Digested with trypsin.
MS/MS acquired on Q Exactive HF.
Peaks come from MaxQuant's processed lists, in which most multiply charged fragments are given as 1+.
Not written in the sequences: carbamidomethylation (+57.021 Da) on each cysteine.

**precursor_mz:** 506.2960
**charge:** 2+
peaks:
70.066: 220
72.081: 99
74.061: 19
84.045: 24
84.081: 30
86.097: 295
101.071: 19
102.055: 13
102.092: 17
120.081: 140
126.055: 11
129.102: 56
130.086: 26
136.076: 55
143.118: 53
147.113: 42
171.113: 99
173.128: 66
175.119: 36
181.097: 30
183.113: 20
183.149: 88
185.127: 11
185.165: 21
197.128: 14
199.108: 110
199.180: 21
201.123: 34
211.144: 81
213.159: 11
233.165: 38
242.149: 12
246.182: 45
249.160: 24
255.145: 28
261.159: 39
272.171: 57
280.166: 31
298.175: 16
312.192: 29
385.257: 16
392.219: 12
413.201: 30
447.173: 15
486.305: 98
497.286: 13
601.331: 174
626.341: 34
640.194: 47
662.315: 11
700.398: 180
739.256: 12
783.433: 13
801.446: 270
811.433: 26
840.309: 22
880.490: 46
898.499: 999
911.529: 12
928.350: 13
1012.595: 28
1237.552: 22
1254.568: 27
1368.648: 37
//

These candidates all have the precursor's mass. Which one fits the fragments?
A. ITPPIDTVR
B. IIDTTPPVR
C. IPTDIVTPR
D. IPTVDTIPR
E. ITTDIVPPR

D = IPTVDTIPR.

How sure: 99%
Peaks accounted for: {"y1": 175.119, "y2": 272.171, "y3": 385.257, "y4": 486.305, "y5": 601.331, "y6": 700.398, "y7": 801.446, "y8": 898.499, "b2": 211.144, "b3": 312.192, "y2-NH3": 255.145, "y7-H2O": 783.433, "y7-H2O^2": 392.219, "y8-H2O": 880.490, "a2": 183.149, "precursor-H2O^2": 497.286, "int(PT-CO)": 171.113, "int(TV-CO)": 173.128, "int(PT-H2O)": 181.097, "int(TV-H2O)": 183.113, "int(PT)": 199.108, "int(TV)": 201.123, "int(PTV-H2O)": 280.166, "int(PTV)": 298.175, "int(PTVD)": 413.201, "immonium P": 70.066, "immonium V": 72.081, "immonium T": 74.061, "immonium L/I": 86.097}